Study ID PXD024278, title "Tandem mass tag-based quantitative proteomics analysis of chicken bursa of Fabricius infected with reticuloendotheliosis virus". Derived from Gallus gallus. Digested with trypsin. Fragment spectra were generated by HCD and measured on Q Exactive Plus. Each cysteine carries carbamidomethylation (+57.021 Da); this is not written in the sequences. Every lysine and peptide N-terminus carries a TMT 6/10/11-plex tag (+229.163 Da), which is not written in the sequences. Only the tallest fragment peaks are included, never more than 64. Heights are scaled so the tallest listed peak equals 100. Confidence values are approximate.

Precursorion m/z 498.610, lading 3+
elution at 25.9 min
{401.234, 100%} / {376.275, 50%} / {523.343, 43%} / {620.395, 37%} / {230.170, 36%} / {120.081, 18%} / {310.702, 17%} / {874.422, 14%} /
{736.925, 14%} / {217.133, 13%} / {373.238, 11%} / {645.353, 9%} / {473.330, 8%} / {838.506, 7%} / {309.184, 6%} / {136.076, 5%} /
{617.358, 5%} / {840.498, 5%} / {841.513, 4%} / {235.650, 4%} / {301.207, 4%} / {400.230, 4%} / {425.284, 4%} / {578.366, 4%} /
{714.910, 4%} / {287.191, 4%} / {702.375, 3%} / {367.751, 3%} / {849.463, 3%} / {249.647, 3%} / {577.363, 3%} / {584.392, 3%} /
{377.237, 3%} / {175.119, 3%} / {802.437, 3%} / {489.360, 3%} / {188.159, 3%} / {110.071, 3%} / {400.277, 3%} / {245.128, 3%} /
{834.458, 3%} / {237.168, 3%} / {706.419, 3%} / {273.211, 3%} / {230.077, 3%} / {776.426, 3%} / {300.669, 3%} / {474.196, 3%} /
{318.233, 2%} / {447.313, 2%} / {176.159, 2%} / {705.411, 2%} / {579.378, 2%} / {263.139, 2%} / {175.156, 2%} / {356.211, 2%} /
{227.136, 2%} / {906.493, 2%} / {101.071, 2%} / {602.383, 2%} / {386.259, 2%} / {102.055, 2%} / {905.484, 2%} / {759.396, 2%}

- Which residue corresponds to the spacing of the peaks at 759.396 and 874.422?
  Gap: 115.026 | Match: aspartate (D) | Residue mass: 115.027

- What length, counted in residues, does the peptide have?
  Residues: 10.

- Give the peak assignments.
  y1 +K (376.275), y2 +F (523.343), y3 +P (620.395), y3^2 (310.702), y6 +GGD (849.463), b1 +G (287.191), b2 +N (401.234), b4 +PF (645.353), b5 +G (702.375), b6 +G (759.396), b7 +D (874.422), y3-H2O (602.383), a2 (373.238), a4 (617.358), int. PF-CO (217.133), int. GGD (230.077), int. PF (245.128), int. PFGGD (474.196), imm F (120.081), intact tag (230.170)

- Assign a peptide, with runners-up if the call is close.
  GNPFGGDPFK (0.99)

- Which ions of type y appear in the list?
  y1, y2, y3 and y6.

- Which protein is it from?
  Epidermal growth factor receptor substrate 15-like 1 (EPS15L1, A0A8V1AGI3), residues 660 to 669.

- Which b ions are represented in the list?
  b1, b2, b4, b5, b6 and b7.